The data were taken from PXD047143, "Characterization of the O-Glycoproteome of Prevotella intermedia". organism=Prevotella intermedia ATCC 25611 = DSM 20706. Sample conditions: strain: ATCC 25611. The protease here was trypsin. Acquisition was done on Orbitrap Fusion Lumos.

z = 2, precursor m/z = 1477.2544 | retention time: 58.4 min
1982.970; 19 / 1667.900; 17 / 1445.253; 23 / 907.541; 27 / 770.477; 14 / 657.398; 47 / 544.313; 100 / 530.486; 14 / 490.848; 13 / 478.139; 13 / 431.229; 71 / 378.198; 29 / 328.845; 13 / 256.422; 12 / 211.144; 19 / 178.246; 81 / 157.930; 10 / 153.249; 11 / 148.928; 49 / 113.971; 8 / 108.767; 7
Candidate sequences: {"[Delta:H(2)C(2)]-IAYGLIIHPITGDIYVM[Oxidation]DATNYVSSGK": "tentative"}
Measured neutral mass: 2952.494 Da
What each peak is: {"b2": 211.144, "y4": 378.198, "b4": 431.229, "b5": 544.313, "b6": 657.398, "b7": 770.477, "b8": 907.541, "precursor-CH4SO 2+": 1445.253, "y19-CH4SO": 1982.970}